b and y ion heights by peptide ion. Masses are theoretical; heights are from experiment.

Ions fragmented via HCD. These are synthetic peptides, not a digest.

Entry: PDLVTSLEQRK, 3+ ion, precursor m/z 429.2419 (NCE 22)
147.113, int 5 "y1"
213.087, int 25 "b2"
216.140, int 5 "y3++"
280.661, int 3 "y4++"
326.171, int 11 "b3"
337.203, int 5 "y5++"
380.719, int 7 "y6++"
425.239, int 9 "b4"
431.243, int 20 "y7++"
480.777, int 31 "y8++"
526.287, int 2 "b5"
537.319, int 73 "y9++"
560.315, int 20 "y4"
570.306, int 4 "b10++"
594.833, int 100 "y10++"
613.319, int 8 "b6"
673.399, int 6 "y5"
760.431, int 5 "y6"
861.479, int 7 "y7"

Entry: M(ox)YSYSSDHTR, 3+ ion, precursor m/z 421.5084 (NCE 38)
175.119, int 39 "y1"
207.116, int 23 "y3++"
264.630, int 8 "y4++"
276.167, int 51 "y2"
308.146, int 15 "y5++"
311.106, int 6 "b2"
351.662, int 20 "y6++"
398.138, int 1 "b3"
413.226, int 100 "y3"
433.194, int 5 "y7++"
528.253, int 25 "y4"
615.284, int 40 "y5"
702.317, int 79 "y6"
865.380, int 10 "y7"
952.412, int 7 "y8"

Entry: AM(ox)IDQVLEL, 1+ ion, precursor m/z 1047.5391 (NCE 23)
219.080, int 4 "b2"
332.164, int 5 "b3"
374.229, int 1 "y3"
447.191, int 7 "b4"
473.297, int 1 "y4"
575.249, int 25 "b5"
601.356, int 7 "y5"
674.318, int 100 "b6"
716.383, int 6 "y6"
787.402, int 67 "b7"
829.467, int 4 "y7"
916.444, int 82 "b8"

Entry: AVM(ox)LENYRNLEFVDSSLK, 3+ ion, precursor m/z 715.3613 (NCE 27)
147.113, int 8 "y1"
171.113, int 37 "b2"
260.197, int 4 "y2"
318.148, int 51 "b3"
324.682, int 1 "y6++"
347.229, int 3 "y3"
398.216, int 3 "y7++"
431.232, int 5 "b4"
434.261, int 20 "y4"
497.245, int 1 "b8++"
549.288, int 13 "y5"
554.266, int 5 "b9++"
560.275, int 3 "b5"
610.808, int 6 "b10++"
648.356, int 12 "y6"
654.351, int 8 "y11++"
675.330, int 6 "b11++"
735.883, int 13 "y12++"
748.864, int 1 "b12++"
792.904, int 32 "y13++"
795.425, int 30 "y7"
798.398, int 1 "b13++"
837.381, int 1 "b7"
857.426, int 64 "y14++"
913.968, int 97 "y15++"
924.467, int 19 "y8"
987.485, int 100 "y16++"
993.482, int 1 "b8"
1037.020, int 1 "y17++"
1037.551, int 3 "y9"
1107.525, int 3 "b9"
1151.594, int 3 "y10"
1220.609, int 1 "b10"
1349.652, int 2 "b11"

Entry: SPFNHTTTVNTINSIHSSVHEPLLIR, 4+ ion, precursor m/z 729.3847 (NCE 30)
175.119, int 10 "y1"
185.092, int 6 "b2"
306.216, int 4 "y5++"
439.266, int 6 "y7++"
493.241, int 4 "b9++"
534.630, int 3 "y14+++"
550.262, int 13 "b10++"
572.325, int 3 "y15+++"
575.833, int 5 "y10++"
583.262, int 10 "b5"
600.786, int 14 "b11++"
611.424, int 54 "y5"
644.362, int 34 "y11++"
700.904, int 4 "y12++"
740.466, int 10 "y6"
744.410, int 15 "y20+++"
744.420, int 15 "y13++"
768.705, int 6 "b21+++"
801.442, int 100 "y14++"
823.778, int 3 "y22+++"
838.751, int 3 "b23+++"
857.984, int 23 "y15++"
877.525, int 17 "y7"
886.405, int 11 "b8"
908.507, int 16 "y16++"
910.816, int 4 "y24+++"
965.529, int 31 "y17++"
985.474, int 14 "b9"
1019.503, int 5 "b19++"
1099.517, int 11 "b10"
1150.658, int 13 "y10"
1287.717, int 10 "y11"

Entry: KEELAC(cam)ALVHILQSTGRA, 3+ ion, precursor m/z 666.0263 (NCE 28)
258.145, int 6 "b2"
366.173, int 5 "b6++"
387.187, int 6 "b3"
401.692, int 5 "b7++"
404.225, int 6 "y4"
491.257, int 21 "y5"
491.775, int 42 "y9++"
500.271, int 6 "b4"
541.309, int 10 "y10++"
571.309, int 8 "b5"
576.298, int 91 "b10++"
597.851, int 5 "y11++"
619.316, int 45 "y6"
632.840, int 55 "b11++"
689.382, int 20 "b12++"
713.385, int 18 "y13++"
732.400, int 100 "y7"
748.904, int 36 "y14++"
753.411, int 14 "b13++"
802.376, int 11 "b7"
805.446, int 22 "y15++"
845.484, int 42 "y8"
847.451, int 6 "b15++"
869.967, int 48 "y16++"
915.460, int 15 "b8"
934.488, int 65 "y17++"
982.543, int 24 "y9"
1014.529, int 28 "b9"
1081.611, int 6 "y10"

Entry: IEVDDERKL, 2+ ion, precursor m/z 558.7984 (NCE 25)
132.102, int 4 "y1"
243.134, int 88 "b2"
260.197, int 4 "y2"
342.202, int 5 "b3"
388.201, int 5 "y6++"
416.298, int 10 "y3"
437.735, int 57 "y7++"
457.229, int 7 "b4"
493.251, int 16 "b8++"
502.256, int 67 "y8++"
545.341, int 16 "y4"
660.367, int 15 "y5"
775.394, int 46 "y6"
874.463, int 100 "y7"
985.495, int 5 "b8"
1003.505, int 22 "y8"

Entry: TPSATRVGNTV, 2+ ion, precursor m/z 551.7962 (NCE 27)
118.086, int 2 "y1"
199.108, int 31 "b2"
219.134, int 9 "y2"
286.140, int 5 "b3"
333.177, int 2 "y3"
357.177, int 5 "b4"
390.198, int 2 "y4"
442.733, int 10 "b9++"
452.746, int 4 "y9++"
458.225, int 2 "b5"
489.267, int 4 "y5"
493.257, int 26 "b10++"
501.272, int 100 "y10++"
614.326, int 8 "b6"
645.368, int 6 "y6"
713.394, int 5 "b7"
746.416, int 25 "y7"
770.416, int 4 "b8"
817.453, int 20 "y8"
884.458, int 11 "b9"
904.485, int 77 "y9"
985.506, int 3 "b10"
1001.537, int 6 "y10"

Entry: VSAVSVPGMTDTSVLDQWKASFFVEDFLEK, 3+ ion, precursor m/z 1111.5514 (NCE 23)
147.113, int 1 "y1"
187.108, int 1 "b2"
258.145, int 7 "b3"
357.213, int 9 "b4"
389.239, int 1 "y3"
444.245, int 12 "b5"
536.308, int 2 "y4"
543.314, int 17 "b6"
651.335, int 2 "y5"
730.377, int 1 "y12++"
780.377, int 1 "y6"
879.446, int 1 "y7"
887.446, int 1 "y14++"
1026.514, int 2 "y8"
1080.536, int 1 "b21++"
1145.076, int 2 "y19++"
1145.551, int 2 "b12"
1202.589, int 1 "y20++"
1253.113, int 4 "y21++"
1260.615, int 1 "y10"
1318.633, int 1 "y22++"
1331.651, int 2 "b14"
1331.652, int 2 "y11"
1347.144, int 2 "y23++"
1395.670, int 100 "y24++"
1445.204, int 6 "y25++"
1459.747, int 1 "y12"
1488.720, int 12 "y26++"
1538.255, int 1 "y27++"
1573.773, int 1 "y28++"
1773.885, int 1 "y14"

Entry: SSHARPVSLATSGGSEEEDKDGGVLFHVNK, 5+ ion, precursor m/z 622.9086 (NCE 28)
147.113, int 13 "y1"
175.071, int 11 "b2"
249.145, int 17 "y4++"
261.156, int 25 "y2"
270.138, int 6 "b5++"
312.130, int 16 "b3"
318.664, int 3 "b6++"
322.679, int 26 "y5++"
360.224, int 23 "y3"
368.198, int 15 "b7++"
379.221, int 41 "y6++"
383.167, int 6 "b4"
405.228, int 9 "y11+++"
411.714, int 31 "b8++"
428.756, int 5 "y7++"
443.570, int 8 "y12+++"
465.904, int 3 "b15+++"
468.257, int 67 "b9++"
485.777, int 11 "y9++"
486.584, int 4 "y13+++"
497.283, int 51 "y4"
503.775, int 100 "b10++"
508.918, int 2 "b16+++"
529.599, int 14 "y14+++"
539.268, int 9 "b5"
543.291, int 8 "y10++"
554.299, int 52 "b11++"
572.613, int 9 "y15+++"
597.815, int 12 "b12++"
601.623, int 13 "y16+++"
607.338, int 12 "y11++"
620.630, int 19 "y17+++"
626.326, int 14 "b13++"
639.638, int 41 "y18+++"
644.352, int 71 "y5"
654.836, int 47 "b14++"
664.852, int 17 "y12++"
668.648, int 44 "y19+++"
698.352, int 21 "b15++"
702.331, int 29 "y20+++"
714.330, int 9 "b21+++"
726.010, int 9 "y21+++"
729.373, int 28 "y13++"
733.337, int 7 "b22+++"
735.390, int 23 "b7"
752.344, int 23 "b23+++"
757.436, int 32 "y6"
762.874, int 15 "b16++"
785.367, int 16 "b24+++"
793.894, int 36 "y14++"
822.422, int 13 "b8"
827.395, int 9 "b17++"
858.415, int 18 "y15++"
891.916, int 5 "b18++"
901.931, int 6 "y16++"
930.442, int 11 "y17++"
935.506, int 13 "b9"
949.430, int 6 "b19++"
958.953, int 21 "y18++"
970.547, int 4 "y9"
1002.469, int 14 "y19++"
1006.543, int 12 "b10"
1085.574, int 4 "y10"
1088.511, int 3 "y21++"
1107.591, int 3 "b11"
1128.012, int 20 "b23++"
1177.546, int 6 "b24++"

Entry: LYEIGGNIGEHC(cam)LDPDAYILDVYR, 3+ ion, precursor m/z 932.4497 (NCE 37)
175.119, int 37 "y1"
277.155, int 61 "b2"
406.197, int 26 "b3"
437.251, int 41 "y3"
552.278, int 17 "y4"
665.362, int 15 "y5"
778.446, int 20 "y6"
875.417, int 11 "y14++"
941.509, int 16 "y7"
1012.546, int 36 "y8"
1127.573, int 10 "y9"
1224.626, int 100 "y10"
1339.653, int 14 "y11"
1612.768, int 9 "y13"
1749.827, int 10 "y14"

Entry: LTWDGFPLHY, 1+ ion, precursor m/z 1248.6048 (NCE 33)
215.139, int 4 "b2"
319.140, int 100 "y2"
432.224, int 7 "y3"
529.277, int 65 "y4"
676.345, int 6 "y5"
733.367, int 15 "y6"
848.394, int 5 "y7"
1067.531, int 7 "b9"

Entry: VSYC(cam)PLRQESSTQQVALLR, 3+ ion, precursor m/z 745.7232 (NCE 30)
175.119, int 15 "y1"
187.108, int 27 "b2"
288.203, int 10 "y2"
350.171, int 11 "b3"
401.287, int 9 "y3"
472.324, int 33 "y4"
571.393, int 30 "y5"
610.790, int 7 "b10++"
699.451, int 36 "y6"
827.510, int 19 "y7"
863.484, int 100 "y15++"
943.499, int 44 "y16++"
1025.031, int 67 "y17++"